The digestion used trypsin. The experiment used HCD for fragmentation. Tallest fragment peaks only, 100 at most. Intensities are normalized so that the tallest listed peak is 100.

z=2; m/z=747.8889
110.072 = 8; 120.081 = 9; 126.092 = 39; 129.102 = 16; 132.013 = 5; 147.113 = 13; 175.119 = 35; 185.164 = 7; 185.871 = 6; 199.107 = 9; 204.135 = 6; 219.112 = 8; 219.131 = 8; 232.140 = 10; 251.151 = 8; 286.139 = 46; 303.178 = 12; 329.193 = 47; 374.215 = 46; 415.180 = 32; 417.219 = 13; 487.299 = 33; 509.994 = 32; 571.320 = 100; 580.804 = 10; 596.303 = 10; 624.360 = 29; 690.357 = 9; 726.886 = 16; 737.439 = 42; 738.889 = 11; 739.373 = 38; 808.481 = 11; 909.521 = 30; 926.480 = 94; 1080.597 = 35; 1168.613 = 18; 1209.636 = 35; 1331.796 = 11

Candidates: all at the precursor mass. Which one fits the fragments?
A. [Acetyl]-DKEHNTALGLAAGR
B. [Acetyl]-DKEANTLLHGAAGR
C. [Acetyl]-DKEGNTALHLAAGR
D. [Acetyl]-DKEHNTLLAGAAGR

Answer: C

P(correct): 99%
Ions assigned: 110.07 = imm H | 175.12 = y1 | 232.14 = y2 | 251.15 = internal LH | 286.14 = b2 | 303.18 = y3 | 374.22 = y4 | 415.18 = b3 | 487.30 = y5 | 624.36 = y6 | 737.44 = y7 | 738.89 = p-H2O²⁺ | 739.37 = p-NH3²⁺ | 808.48 = y8 | 909.52 = y9 | 1080.60 = y11 | 1209.64 = y12